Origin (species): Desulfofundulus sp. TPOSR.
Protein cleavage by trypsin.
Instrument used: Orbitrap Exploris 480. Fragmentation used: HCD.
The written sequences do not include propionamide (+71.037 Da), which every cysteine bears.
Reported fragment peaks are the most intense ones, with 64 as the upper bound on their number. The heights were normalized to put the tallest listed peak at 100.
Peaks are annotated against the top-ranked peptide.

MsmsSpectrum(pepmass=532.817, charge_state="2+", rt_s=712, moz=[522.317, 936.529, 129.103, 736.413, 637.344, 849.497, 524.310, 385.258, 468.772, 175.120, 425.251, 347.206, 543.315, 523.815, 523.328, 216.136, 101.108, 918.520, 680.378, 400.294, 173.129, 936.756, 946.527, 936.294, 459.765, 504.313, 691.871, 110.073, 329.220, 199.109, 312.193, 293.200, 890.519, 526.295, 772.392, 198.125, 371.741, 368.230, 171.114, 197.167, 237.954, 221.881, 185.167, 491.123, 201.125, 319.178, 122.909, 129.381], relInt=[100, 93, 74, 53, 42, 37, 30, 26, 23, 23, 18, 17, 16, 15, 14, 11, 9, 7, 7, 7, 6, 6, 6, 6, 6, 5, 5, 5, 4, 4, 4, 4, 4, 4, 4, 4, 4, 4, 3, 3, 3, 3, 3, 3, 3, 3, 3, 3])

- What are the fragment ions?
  {"175.120": "y_1", "385.258": "y_3", "522.317": "y_4", "637.344": "y_5", "319.178": "y_5++", "736.413": "y_6", "849.497": "y_7", "425.251": "y_7++", "936.529": "y_8", "468.772": "y_8++", "216.136": "b_2", "329.220": "b_3", "543.315": "b_5", "680.378": "b_6", "890.519": "b_8", "368.230": "y_3-NH3", "918.520": "y_8-H2O", "459.765": "y_8-H2O++", "198.125": "b_2-H2O", "199.109": "b_2-NH3", "312.193": "b_3-NH3", "526.295": "b_5-NH3", "101.108": "a_1", "523.815": "p-H2O++", "173.129": "int SI-CO", "201.125": "int SI", "110.073": "imm. H"}

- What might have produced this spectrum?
  - KSIVDHPLR 99%

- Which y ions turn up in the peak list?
  y1, y3, y4, y5, y6, y7 and y8.

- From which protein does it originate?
  Fumarate hydratase subunit alpha (SAMN02745219_00424, A0A1M6BKT2, Desulfofundulus thermosubterraneus), residues 108 to 116.